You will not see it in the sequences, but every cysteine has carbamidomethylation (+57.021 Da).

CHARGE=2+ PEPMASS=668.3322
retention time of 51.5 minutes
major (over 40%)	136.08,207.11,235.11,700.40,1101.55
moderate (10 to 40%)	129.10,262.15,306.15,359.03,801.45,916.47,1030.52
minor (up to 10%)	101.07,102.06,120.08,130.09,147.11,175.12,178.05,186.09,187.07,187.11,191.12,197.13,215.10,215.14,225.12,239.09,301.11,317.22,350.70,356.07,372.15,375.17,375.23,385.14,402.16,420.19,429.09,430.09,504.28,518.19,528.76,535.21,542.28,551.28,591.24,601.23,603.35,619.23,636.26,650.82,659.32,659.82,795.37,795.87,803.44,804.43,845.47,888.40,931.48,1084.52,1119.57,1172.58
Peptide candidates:
1. YAANDTPVEISR - firm
Mods: none; Elemental formula: C57H90N16O21; Cleavages seen: 10 of 11; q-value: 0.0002; Source protein: G protein-coupled receptor (WBGene00096206, A0A2A6CJ95); Position in protein: 119-130; Protein's organism: Pristionchus pacificus
Peaks accounted for: 102.06: E immonium, 136.08: Y immonium, 175.12: y1, 186.09: internal-AN, 197.13: internal-PV, 207.11: a2, 235.11: b2, 262.15: y2, 301.11: internal-AND, 306.15: b3, 350.70: y6 2+, 372.15: internal-AAND, 375.23: y3, 402.16: internal-ANDT, 420.19: b4, 504.28: y4, 518.19: b5-NH3, 535.21: b5, 542.28: y10-H2O 2+, 551.28: y10 2+, 603.35: y5, 619.23: b6-NH3, 636.26: b6, 659.32: p-H2O 2+, 659.82: p-NH3 2+, 700.40: y6, 801.45: y7, 916.47: y8, 1030.52: y9, 1084.52: y10-NH3, 1101.55: y10

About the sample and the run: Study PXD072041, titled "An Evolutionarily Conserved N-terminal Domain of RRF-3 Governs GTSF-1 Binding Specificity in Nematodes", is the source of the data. Species in the dataset: Caenorhabditis briggsae and Pristionchus pacificus. Experimental condition: material: whole animals (gravid adults); genotype: wild type; treatment: IgG control (rabbit IgG); time: adult; extract: immunoprecipitation. Proteins were subjected to digestion with trypsin. Precursors were fragmented using HCD; instrument: Q Exactive Plus.